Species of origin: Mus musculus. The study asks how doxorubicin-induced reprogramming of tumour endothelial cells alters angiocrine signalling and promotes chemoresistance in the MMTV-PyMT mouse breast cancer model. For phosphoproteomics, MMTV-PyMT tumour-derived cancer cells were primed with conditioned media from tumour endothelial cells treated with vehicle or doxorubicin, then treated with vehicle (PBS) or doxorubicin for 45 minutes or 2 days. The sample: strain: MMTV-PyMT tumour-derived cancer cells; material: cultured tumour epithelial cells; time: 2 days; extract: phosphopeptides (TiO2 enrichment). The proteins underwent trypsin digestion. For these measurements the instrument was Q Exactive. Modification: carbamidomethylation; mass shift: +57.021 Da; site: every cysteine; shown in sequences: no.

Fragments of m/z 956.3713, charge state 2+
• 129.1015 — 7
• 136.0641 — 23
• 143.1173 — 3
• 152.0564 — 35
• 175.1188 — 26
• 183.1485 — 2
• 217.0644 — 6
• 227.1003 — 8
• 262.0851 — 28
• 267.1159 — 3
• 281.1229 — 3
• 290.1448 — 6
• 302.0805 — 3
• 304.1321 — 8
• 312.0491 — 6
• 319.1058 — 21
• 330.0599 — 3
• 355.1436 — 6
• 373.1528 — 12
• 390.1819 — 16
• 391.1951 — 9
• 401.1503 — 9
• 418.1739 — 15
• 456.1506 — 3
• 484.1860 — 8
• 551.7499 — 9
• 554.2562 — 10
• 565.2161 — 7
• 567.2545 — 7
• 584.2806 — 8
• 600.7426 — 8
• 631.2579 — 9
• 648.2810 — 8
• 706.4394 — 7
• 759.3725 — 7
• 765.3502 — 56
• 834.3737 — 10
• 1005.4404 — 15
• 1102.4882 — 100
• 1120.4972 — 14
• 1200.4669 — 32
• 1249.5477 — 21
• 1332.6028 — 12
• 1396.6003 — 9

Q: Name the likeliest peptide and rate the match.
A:
* M[+15.9949]NGVM[+15.9949]FPGNS[+79.9663]PNYTDR, confident

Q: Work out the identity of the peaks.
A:
ion	m/z
y10-H3PO4	1102.4882
y6	765.3502
y10	1200.4669
b2	262.0851
y1	175.1188
y11-H3PO4	1249.5477
b3	319.1058
a4	390.1819
y9-H3PO4	1005.4404
b4	418.1739
y7-H3PO4	834.3737
y4	554.2562
y10-H3PO4++	551.7499
y12-H3PO4	1396.6003
y3	391.1951
b4-NH3	401.1503
b6-CH4SO	648.2810
internal-GVM[+15.9949]	304.1321
y10++	600.7426
b5	565.2161
y2	290.1448
b3-NH3	302.0805